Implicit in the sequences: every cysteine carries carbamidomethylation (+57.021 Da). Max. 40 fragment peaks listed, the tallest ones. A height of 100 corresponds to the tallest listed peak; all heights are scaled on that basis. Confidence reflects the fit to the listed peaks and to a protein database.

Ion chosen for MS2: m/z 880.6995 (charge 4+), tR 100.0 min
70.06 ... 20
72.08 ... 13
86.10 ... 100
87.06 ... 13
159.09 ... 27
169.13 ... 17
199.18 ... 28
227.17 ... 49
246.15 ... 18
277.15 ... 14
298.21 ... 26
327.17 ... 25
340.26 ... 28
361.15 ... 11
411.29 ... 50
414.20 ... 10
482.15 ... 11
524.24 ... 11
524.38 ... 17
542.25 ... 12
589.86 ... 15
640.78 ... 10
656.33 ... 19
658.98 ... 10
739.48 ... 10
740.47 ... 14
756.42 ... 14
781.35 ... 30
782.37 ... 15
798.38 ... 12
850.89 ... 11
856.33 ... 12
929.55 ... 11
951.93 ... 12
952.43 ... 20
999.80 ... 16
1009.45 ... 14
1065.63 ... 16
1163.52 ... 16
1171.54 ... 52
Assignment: LLLAIGGTPTQLPVENSDADGIHHFWTFQDAR (good, 90%)
Modified residues: none
Chemical formula: C159H239N43O48
Source protein: Ferredoxin:NAD+ oxidoreductase (hcaD, I3R731)
Protein positions: 103-134
Organism: Haloferax mediterranei
Observed mass: 3518.769 Da
What each peak is: imm(P) (70.06); imm(V) (72.08); imm(L/I) (86.10); imm(N) (87.06); imm(W) (159.09); a2+ (199.18); b2+ (227.17); y2+ (246.15); int. PTQ (327.17); b3+ (340.26); b4+ (411.29); b5+ (524.38); y20+++ (781.35); y14++ (850.89); y16++ (951.93); y16++ M+1 (952.43); b11+ (1065.63); y20++ (1171.54)

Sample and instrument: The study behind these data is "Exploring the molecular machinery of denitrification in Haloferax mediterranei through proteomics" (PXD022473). The sample originates from Haloferax mediterranei ATCC 33500. Sample conditions: strain: R-4 (ATCC 33500); material: membrane fraction (detergent micelles); genotype: wild type; treatment: anaerobic with 50 mM nitrate (denitrifying); time: 6 days anaerobic incubation; medium: 20% salt water with 0.5% yeast extract; extract: Triton X-100 solubilised membrane proteins; method: reversed-phase peptide LC, positive ESI QTOF, Auto MS/MS. Protein digestion was performed with trypsin. Precursor fragmentation: CID.